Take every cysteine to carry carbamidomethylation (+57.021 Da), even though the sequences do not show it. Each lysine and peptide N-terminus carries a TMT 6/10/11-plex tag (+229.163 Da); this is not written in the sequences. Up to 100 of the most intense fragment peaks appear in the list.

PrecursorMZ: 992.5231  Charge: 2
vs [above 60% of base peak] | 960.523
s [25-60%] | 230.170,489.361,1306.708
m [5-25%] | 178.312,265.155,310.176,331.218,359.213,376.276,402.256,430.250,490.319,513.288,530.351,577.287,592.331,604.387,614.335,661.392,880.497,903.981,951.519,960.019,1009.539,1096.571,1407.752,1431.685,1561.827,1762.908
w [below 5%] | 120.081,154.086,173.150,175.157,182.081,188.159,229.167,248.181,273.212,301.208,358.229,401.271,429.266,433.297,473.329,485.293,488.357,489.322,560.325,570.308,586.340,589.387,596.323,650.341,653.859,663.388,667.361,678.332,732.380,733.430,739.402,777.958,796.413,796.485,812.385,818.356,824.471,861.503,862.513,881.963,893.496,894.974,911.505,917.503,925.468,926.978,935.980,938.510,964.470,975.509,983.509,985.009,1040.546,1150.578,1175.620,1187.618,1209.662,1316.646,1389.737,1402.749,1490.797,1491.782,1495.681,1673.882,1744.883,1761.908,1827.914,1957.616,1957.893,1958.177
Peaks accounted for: 489.361 -> y2, 604.387 -> y3, 733.430 -> y4, 880.497 -> y5, 1009.539 -> y6, 1096.571 -> y7, 1209.662 -> y8, 1306.708 -> y9, 653.859 -> y9²⁺, 1407.752 -> y10, 359.213 -> b1, 430.250 -> b2, 577.287 -> b3, 678.332 -> b4, 975.509 -> b7, 1495.681 -> b11, 926.978 -> b12²⁺, 596.323 -> y8-H2O²⁺, 1389.737 -> y10-H2O, 1490.797 -> y11-CH4SO, 1561.827 -> y12-CH4SO, 513.288 -> b3-CH4SO, 614.335 -> b4-CH4SO, 824.471 -> b6-CH4SO, 911.505 -> b7-CH4SO, 1040.546 -> b8-CH4SO, 1187.618 -> b9-CH4SO, 1431.685 -> b11-CH4SO, 331.218 -> a1, 402.256 -> a2, 650.341 -> a4, 960.523 -> precursor-CH4SO²⁺, 983.509 -> precursor-H2O²⁺, 120.081 -> imm F, 230.170 -> tag ion
Rank 1: EAM[Oxidation]TPLSEFEDKL (firm)
Modifications: oxidation on M3 | Calculated monoisotopic mass: 1983.0276 Da | Bond coverage: 12 of 12 | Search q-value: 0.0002 | From protein: Elongation factor 2 (LOS1, Q9ASR1) | Location: 831-843 | Taxon: Arabidopsis thaliana | Precursor neutral mass: 1983.032 Da | Residues the ladder does not order: none

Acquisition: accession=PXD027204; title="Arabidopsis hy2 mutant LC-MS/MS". The specimen is from Arabidopsis thaliana. Recorded for this sample: strain: Col-4; material: seedlings; genotype: wild type; medium: half-strength Murashige and Skoog, 1% sucrose, agar; fraction: 5. Digestion protease: trypsin. Instrument = Orbitrap Fusion Lumos; fragmentation = HCD.